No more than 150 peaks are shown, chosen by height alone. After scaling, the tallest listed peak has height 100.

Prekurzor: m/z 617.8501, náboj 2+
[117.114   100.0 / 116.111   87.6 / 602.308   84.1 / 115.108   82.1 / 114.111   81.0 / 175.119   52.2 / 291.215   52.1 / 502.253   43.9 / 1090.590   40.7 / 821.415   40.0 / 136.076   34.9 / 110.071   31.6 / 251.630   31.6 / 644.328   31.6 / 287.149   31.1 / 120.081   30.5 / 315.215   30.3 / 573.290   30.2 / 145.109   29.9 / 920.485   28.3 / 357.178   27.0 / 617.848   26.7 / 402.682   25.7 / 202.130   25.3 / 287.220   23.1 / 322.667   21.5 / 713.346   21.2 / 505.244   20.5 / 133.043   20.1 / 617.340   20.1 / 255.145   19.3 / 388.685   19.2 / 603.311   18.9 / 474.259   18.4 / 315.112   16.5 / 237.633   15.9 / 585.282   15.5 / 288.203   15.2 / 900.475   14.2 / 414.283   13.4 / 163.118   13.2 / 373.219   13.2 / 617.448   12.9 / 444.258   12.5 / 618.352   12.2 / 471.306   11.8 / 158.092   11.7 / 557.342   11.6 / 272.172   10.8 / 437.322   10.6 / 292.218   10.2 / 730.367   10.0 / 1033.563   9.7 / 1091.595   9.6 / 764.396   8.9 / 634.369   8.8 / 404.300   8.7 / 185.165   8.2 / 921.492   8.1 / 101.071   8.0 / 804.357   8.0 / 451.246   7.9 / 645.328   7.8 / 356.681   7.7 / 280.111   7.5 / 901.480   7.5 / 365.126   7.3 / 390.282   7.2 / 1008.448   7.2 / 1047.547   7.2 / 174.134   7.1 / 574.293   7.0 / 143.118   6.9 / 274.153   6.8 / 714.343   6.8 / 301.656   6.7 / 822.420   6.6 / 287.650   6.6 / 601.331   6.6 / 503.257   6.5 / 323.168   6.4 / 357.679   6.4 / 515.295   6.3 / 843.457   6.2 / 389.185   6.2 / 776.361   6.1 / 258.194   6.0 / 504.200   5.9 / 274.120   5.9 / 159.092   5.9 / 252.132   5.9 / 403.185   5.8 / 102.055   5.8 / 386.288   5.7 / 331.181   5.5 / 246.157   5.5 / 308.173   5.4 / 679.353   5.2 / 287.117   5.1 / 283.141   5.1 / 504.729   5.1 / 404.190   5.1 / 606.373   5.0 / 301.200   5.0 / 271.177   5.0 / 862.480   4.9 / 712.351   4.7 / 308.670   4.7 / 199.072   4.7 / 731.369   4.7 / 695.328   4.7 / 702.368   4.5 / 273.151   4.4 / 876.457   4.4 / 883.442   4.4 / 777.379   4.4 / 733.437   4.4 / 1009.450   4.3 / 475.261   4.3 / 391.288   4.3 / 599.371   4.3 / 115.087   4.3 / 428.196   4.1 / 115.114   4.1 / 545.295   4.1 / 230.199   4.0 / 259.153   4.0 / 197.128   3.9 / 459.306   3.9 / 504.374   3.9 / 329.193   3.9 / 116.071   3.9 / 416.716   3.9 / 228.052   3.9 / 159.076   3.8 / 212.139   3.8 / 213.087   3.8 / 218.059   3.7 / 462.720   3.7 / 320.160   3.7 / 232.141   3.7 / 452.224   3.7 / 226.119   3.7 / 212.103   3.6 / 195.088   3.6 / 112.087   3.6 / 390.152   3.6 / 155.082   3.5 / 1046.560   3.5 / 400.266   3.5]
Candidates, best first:
1) (+144.10)-GIVGYVETPR (high, 99%)
Calculated mass: 1233.6839 Da; Share of listed intensity explained: 40%; Bonds covered: 9 of 9; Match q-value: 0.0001; Source protein: Large ribosomal subunit protein uL3 (Rpl3, P27659); Location: 88-97; Protein's organism: Mus musculus; Cleavage: one end was not made by the enzyme; Stretches of unproven order: none
Interpreted peaks: 175.12: y1; 272.17: y2; 373.22: y3; 601.33: y5; 764.40: y6; 821.42: y7; 920.49: y8; 1033.56: y9; 202.13: b1; 315.22: b2; 414.28: b3; 471.31: b4; 634.37: b5; 733.44: b6; 862.48: b7; 158.09: y1-NH3; 255.15: y2-NH3; 174.13: a1; 287.22: a2; 386.29: a3; 606.37: a5; 617.85: parent++; 320.16: int(VGY); 102.06: imm. E; 112.09: imm. R-NH3; 136.08: imm. Y; 145.11: cleaved tag; 114.11: reporter; 115.11: reporter; 115.11: reporter; 116.11: reporter; 117.11: reporter; 618.35: parent++ iso1; 822.42: y7 iso1; 921.49: y8 iso1

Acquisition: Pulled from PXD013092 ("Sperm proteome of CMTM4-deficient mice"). The sample derives from Mus musculus. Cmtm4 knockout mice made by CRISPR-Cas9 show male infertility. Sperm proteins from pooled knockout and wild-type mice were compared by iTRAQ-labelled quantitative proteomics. The sample: material: sperm; itraq mix: Cmtm4 knockout and wild type. The protein sample was treated with trypsin for digestion. Mass spectrometer: Q Exactive.